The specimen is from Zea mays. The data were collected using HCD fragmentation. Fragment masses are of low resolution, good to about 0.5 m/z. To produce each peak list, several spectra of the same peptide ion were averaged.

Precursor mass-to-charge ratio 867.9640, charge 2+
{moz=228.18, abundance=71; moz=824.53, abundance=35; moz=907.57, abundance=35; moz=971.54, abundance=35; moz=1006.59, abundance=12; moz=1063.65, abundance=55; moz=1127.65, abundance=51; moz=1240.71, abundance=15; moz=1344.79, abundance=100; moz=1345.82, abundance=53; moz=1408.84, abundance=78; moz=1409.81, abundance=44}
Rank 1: GLGVPALGVM(ox)TASAATFR
ID confidence: 0.90
Mods: oxidation on M10; Molecular formula: C76H127N21O23S; Matched intensity: 56%; Bonds covered: 6 of 17; Protein: DIMBOA UDP-glucosyltransferase BX8 (Bx8, Q8W2B7); Position in protein: 131-148; Species: Zea mays
Labelled peaks:
* 824.53 = y8+
* 971.54 = y9+
* 1127.65 = y11+
* 1240.71 = y12+
* 1408.84 = y14+
* 228.18 = b3+
* 1409.81 = y14+ 13C